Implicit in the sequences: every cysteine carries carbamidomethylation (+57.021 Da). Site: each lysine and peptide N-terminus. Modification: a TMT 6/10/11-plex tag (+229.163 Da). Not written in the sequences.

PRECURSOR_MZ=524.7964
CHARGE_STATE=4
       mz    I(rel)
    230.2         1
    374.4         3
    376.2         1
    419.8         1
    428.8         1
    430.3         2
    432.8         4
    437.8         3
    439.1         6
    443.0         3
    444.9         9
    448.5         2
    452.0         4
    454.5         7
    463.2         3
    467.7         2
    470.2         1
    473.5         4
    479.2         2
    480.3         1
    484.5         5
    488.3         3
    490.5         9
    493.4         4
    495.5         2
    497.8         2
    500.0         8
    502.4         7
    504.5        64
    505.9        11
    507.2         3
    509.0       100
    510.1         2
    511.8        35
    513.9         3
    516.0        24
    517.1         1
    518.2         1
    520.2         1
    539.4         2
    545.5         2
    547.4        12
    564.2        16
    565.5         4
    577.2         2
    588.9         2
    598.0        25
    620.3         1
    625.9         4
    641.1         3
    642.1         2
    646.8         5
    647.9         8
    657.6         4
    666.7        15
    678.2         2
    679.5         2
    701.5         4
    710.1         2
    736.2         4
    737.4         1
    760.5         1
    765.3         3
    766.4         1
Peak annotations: 430.3 (b2), 444.9 (y8^3), 463.2 (y2), 502.4 (b7^2), 511.8 (b10^3), 547.4 (y6^2), 564.2 (y3), 577.2 (b3), 598.0 (y7^2), 666.7 (y8^2), 765.3 (b5), 766.4 (b5 isotope)
Shortlist:
- SLM(ox)TSHTKGDTSK (0.99)
Formula: C80[13C]12H157N20[15N]3O29S
Calculated mass: 2095.1552 Da
Precursor mass error: +0.6 ppm
Explained intensity: 27%
Bonds covered: 7 of 12
From protein: Regulator of Ty1 transposition protein 102 (RTT102, P53330)
Observed mass: 2095.156 Da
Residues whose order the peaks leave open: S1-L2, T4-S5, K8-D10, S12-K13

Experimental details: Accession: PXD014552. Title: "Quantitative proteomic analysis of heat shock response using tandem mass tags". The sample originates from Saccharomyces cerevisiae. Recorded for this sample: run type: fraction series; method: TMT 2-plex, multinotch SPS-MS3, Orbitrap Fusion; fraction: fraction 4. Fragment m/z values are accurate only to about 0.5.